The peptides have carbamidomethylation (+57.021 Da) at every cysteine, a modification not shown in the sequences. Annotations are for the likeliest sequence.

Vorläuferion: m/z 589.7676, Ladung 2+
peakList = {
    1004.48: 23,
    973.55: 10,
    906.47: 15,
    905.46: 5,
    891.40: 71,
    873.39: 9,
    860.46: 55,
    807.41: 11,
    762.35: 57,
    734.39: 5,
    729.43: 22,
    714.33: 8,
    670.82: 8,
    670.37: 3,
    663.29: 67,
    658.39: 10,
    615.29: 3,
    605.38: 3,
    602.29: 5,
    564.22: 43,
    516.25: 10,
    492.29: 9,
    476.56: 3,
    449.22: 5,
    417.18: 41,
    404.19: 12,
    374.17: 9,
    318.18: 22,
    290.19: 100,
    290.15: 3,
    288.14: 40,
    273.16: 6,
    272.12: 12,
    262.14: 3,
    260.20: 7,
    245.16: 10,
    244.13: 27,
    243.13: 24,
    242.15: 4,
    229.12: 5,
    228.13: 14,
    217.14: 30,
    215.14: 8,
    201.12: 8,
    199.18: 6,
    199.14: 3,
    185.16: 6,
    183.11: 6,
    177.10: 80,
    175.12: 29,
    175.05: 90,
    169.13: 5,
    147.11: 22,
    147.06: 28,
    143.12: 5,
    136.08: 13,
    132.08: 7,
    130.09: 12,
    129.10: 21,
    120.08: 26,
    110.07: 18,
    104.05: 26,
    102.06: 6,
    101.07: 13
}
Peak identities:
175.12,y1
404.19,y3
564.22,y4
663.29,y5
762.35,y6
891.40,y7
1004.48,y8
175.05,b1
288.14,b2
417.18,b3
516.25,b4
873.39,y7-H2O
147.06,a1
199.14,int. VV
201.12,int. EV-CO
215.14,int. IE-CO
229.12,int. EV
243.13,int. IE
102.06,Imm-E
104.05,Imm-M
ID: [+43.0058]-MIEVVCNDR - 0.99
Mods: carbamylation on the N-terminus | Molecular formula: C46H79N15O17S2 | Theoretical neutral mass: 1177.5220 Da | Error: -1.1 ppm | Intensity explained: 47% | Protein's organism: Homo sapiens | Residues whose order the peaks leave open: N7-D8

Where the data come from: Sample: Homo sapiens. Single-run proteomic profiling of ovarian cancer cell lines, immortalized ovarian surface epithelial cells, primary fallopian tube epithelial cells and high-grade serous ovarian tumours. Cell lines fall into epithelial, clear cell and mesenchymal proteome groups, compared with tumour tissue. Sample conditions: material: cell line; strain: 59M. Proteins were subjected to digestion with trypsin. Spectra were acquired by HCD fragmentation.